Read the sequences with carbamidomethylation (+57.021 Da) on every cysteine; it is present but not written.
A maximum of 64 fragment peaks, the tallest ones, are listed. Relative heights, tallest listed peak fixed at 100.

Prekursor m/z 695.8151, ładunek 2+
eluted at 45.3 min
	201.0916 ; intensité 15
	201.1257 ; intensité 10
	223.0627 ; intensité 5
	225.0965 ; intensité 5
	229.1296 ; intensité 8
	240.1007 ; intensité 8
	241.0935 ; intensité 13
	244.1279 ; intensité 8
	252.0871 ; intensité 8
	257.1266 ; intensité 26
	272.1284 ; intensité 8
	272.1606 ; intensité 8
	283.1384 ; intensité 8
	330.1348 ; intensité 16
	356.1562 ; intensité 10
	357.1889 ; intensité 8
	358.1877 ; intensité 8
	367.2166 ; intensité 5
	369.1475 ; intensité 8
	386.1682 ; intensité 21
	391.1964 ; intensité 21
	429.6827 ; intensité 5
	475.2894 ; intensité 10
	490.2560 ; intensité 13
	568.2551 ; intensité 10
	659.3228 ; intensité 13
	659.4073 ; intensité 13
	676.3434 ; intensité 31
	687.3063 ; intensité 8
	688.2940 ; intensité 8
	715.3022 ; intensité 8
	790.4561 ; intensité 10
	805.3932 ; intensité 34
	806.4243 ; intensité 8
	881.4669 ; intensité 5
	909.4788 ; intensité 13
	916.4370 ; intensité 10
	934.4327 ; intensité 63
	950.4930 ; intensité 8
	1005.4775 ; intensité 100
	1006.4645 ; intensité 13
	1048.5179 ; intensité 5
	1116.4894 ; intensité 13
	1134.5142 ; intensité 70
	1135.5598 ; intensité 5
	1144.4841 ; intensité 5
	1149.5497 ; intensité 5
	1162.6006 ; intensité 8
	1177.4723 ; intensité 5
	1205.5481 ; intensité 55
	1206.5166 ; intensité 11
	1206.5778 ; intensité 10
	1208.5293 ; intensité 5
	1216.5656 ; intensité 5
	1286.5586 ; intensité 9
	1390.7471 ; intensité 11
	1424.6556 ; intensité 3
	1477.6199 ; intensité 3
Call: NAAEAEEWVSER
Probability correct: 0.99
Alternative assignments: n/a
Molecular formula: C58H87N17O23
Calculated monoisotopic mass: 1389.6161 Da
Precursor mass error: -0.3 ppm
Precursor neutral mass: 1389.616 Da
Annotation: {"y3 +SER": 391.1964, "y4 +V": 490.2560, "y5 +W": 676.3434, "y6 +E": 805.3932, "y7 +E": 934.4327, "y8 +A": 1005.4775, "y9 +E": 1134.5142, "y10 +A": 1205.5481, "b3 +NAA": 257.1266, "b4 +E": 386.1682, "b7 +AEE": 715.3022, "y5-NH3": 659.3228, "y7-H2O": 916.4370, "y9-H2O": 1116.4894, "b3-NH3": 240.1007, "b4-NH3": 369.1475, "a3": 229.1296, "precursor-NH3²⁺": 687.3063, "int. AAE": 272.1284, "int. EAE": 330.1348}

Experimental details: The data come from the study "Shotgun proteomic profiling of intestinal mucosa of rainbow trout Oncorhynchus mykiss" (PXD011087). Sample species: Oncorhynchus mykiss. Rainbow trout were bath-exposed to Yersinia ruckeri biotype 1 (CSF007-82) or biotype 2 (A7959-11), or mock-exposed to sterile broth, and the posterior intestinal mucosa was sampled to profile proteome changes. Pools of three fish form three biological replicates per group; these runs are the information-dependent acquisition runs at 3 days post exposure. The sample: material: posterior intestinal mucosa; treatment: Yersinia ruckeri biotype 1 (CSF007-82) bath exposure; time: 3 days post exposure; extract: FASP tryptic digest. The sample was digested using trypsin. Source instrument: TripleTOF 5600.